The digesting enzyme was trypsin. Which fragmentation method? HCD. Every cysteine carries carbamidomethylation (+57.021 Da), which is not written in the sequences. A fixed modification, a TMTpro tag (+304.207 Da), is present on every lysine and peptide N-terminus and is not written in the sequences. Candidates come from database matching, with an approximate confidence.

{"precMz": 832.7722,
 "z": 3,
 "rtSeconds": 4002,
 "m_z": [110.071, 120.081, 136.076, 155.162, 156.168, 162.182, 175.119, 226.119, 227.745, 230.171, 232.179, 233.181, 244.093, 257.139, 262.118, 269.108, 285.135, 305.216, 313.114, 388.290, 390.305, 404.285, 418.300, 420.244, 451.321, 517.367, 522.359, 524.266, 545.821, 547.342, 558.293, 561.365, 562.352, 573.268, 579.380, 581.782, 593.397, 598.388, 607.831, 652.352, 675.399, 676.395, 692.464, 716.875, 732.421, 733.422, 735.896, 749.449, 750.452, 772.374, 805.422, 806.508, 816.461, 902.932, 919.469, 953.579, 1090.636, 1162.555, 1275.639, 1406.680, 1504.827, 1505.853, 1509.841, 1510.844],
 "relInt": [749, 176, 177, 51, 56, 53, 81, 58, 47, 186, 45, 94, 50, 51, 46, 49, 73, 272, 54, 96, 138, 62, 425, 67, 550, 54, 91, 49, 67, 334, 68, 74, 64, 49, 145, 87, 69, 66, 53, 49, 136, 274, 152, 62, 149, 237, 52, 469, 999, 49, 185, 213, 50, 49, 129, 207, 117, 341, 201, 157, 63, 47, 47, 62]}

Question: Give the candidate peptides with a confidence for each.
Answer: IEEENQDLMHFNLQK [confident]

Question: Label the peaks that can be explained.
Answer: y1 at 451.321, y2 at 579.380, y3 at 692.464, y4 at 806.508, y5 at 953.579, y6 at 1090.636, y6²⁺ at 545.821, b1 at 418.300, b2 at 547.342, b4 at 805.422, b5 at 919.469, b7 at 1162.555, b8 at 1275.639, b9 at 1406.680, b10²⁺ at 772.374, b12²⁺ at 902.932, y2-NH3 at 562.352, a1 at 390.305, int(EN) at 244.093, int(HF-CO) at 257.139, int(FN) at 262.118, int(MH) at 269.108, int(HF) at 285.135, imm H at 110.071, imm F at 120.081, tag ion at 305.216

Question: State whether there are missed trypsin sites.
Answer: None present.

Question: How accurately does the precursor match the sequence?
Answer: The m/z calculates to 832.7731, so the error is -1.1 ppm.

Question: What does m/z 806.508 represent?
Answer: It is y4 at m/z 806.508: the last 4 residues (NLQK), charge 1+.